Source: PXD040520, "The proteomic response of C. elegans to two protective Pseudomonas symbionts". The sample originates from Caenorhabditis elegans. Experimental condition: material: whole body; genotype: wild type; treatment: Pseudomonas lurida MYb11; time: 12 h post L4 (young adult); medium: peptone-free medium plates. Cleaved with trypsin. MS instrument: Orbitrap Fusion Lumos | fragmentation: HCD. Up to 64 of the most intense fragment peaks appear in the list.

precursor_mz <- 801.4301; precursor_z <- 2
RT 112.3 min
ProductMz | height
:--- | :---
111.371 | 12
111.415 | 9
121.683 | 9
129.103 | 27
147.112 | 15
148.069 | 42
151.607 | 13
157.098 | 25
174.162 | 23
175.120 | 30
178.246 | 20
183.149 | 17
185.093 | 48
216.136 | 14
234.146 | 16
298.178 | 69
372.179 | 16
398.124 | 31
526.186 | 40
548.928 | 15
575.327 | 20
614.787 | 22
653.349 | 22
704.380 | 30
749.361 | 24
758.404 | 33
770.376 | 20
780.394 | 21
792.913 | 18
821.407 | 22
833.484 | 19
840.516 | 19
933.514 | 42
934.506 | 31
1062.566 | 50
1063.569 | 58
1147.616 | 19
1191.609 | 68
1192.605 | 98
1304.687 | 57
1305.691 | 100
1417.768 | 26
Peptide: SPILEETKEWTLR
Estimated confidence: 99%
Lower-ranked matches: none
Modified residues: none
Elemental formula: C72H116N18O23
Monoisotopic mass: 1600.8461 Da
Intensity explained: 50%
Neutral mass: 1600.846 Da
What each peak is:
a2	157.098
y1	175.120
b2	185.093
b3	298.178
internal-LEE	372.179
y4	575.327
y5	704.380
precursor-NH3^2	792.913
y7	933.514
y8	1062.566
y8 iso1	1063.569
y9	1191.609
y9 iso1	1192.605
y10	1304.687
y11	1417.768